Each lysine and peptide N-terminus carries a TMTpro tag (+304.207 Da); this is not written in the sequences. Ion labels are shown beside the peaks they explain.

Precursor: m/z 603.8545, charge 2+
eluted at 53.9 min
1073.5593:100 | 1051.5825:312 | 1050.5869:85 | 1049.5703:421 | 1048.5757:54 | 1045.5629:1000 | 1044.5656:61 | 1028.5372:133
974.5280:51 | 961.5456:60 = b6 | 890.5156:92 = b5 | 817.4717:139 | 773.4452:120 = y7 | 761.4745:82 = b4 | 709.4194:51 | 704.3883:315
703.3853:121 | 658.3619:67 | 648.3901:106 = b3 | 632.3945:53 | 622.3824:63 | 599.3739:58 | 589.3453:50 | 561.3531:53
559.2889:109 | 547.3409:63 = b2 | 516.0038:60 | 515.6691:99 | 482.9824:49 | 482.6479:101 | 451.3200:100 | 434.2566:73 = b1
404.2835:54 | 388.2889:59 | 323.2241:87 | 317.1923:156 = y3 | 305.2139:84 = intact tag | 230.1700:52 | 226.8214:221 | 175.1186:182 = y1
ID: EITLEAAR
Conf.: secure
Modifications: only the fixed ones | Monoisotopic mass: 1205.6940 Da | Precursor error: +0.3 ppm | Backbone bonds with an ion: 7 of 7 | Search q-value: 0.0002 | Neutral mass: 1205.694 Da | Residues whose order the peaks leave open: none
Apparently also in the isolation window: NGEVLVDASGNK, 3+, precursor 604.34. Ions: 451.3200 is y1, 622.3824 is y3, 704.3883 is b4, 709.4194 is y4, 817.4717 is b5

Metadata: Digestion protease: trypsin. MS/MS acquired on Orbitrap Fusion Lumos.